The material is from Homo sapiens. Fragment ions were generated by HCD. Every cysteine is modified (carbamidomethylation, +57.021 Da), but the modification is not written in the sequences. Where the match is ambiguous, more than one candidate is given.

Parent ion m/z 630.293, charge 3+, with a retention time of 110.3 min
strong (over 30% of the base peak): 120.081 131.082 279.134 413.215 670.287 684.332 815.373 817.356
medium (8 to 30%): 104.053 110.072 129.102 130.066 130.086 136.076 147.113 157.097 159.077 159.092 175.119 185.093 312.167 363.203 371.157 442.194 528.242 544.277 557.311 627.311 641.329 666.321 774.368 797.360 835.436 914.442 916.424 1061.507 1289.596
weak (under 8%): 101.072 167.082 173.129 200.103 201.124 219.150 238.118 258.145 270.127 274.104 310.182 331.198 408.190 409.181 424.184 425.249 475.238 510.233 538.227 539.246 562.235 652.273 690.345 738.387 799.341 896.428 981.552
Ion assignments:
imm(M): 104.053
imm(H): 110.072
imm(F): 120.081
y1-H2O: 129.102
y1-NH3: 130.086
a2: 131.082
y1: 147.113
int(GV): 157.097
b2: 159.077
int(PS-H2O): 167.082
int(PS): 185.093
b3-H2O: 238.118
y2-H2O: 258.145
int(SAD): 274.104
int(PSAD): 371.157
y7 2+: 408.190
int(GVN[+0.9840]H): 409.181
y3: 413.215
int(PSADA): 442.194
int(PMFV): 475.238
y4-H2O: 510.233
y4: 528.242
int(PSADAP): 539.246
y5: 627.311
y6-H2O: 666.321
y6: 684.332
y7-H2O: 797.360
y7: 815.373
y8-H2O: 896.428
y8: 914.442
y9: 1061.507
y11: 1289.596
Best hit: SAPSADAPMFVMGVN[+0.9840]HEK 0.99
Calculated monoisotopic mass: 1887.8495 Da | Share of listed intensity explained: 65% | Bond coverage: 10 of 17 | From protein: Glyceraldehyde-3-phosphate dehydrogenase (GAPDH, P04406) | Location: 122-139 | Species: Homo sapiens